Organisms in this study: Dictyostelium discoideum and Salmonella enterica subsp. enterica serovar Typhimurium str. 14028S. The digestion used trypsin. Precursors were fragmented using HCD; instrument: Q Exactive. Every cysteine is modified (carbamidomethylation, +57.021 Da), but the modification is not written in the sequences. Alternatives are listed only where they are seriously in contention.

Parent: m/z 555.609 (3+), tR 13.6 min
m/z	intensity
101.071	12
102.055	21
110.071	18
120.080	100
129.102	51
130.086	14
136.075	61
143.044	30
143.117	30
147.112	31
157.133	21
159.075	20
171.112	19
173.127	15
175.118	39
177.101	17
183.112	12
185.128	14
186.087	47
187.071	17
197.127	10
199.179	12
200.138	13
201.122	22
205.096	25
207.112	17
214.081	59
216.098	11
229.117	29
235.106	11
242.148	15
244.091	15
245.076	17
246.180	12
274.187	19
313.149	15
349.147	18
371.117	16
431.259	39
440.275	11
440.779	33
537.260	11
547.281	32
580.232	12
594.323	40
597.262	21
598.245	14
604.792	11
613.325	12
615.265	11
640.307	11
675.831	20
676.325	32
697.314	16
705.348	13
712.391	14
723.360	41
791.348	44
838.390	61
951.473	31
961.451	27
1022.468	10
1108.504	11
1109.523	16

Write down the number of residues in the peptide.
The peptide has 15 residues.

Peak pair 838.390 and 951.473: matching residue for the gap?
The difference is 113.083, which corresponds to leucine or isoleucine (L/I), residue mass 113.084.

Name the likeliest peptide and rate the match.
NENGSLVLDEYGQVK
Assignment confidence: 99%

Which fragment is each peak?
838.39 [y7] | 136.08 [imm Y] | 129.10 [y1-H2O] | 723.36 [y6] | 594.32 [y5] | 431.26 [y4] | 951.47 [y8] | 147.11 [y1] | 102.06 [imm E] | 597.26 [b6-H2O] | 349.15 [YGQ internal] | 697.31 [b7-NH3] | 244.09 [b2] | 130.09 [y1-NH3] | 598.25 [b6-NH3] | 705.35 [y6-H2O] | 246.18 [y2] | 101.07 [imm Q] | 615.27 [b6] | 216.10 [a2]

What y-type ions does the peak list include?
y1, y2, y4, y5, y6, y7 and y8.